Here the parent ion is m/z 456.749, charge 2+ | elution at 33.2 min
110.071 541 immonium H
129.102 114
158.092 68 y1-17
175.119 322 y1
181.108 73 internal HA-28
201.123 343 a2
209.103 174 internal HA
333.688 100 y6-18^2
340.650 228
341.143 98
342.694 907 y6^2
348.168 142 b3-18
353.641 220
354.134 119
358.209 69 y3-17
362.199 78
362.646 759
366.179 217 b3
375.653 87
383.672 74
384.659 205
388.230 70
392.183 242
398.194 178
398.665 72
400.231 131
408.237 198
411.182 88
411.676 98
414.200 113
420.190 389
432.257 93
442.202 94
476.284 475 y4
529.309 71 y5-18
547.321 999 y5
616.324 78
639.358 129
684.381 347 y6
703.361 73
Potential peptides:
1. DIHATSIR: 99%
Modifications: none
Calculated mass: 911.4825 Da
Protein match: Bacterial proteasome activator (bpa, P9WKX3)
Residues whose order the peaks leave open: D1-I2, T5-I7

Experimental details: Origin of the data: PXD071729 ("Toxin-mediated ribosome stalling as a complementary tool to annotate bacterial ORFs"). Sample origin: Mycobacterium tuberculosis H37Rv. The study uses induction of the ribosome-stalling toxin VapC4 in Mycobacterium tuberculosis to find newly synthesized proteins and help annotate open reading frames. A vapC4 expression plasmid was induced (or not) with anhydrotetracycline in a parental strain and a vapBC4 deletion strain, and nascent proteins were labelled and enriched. Digestion of the proteins employed trypsin. The instrument was Orbitrap Eclipse.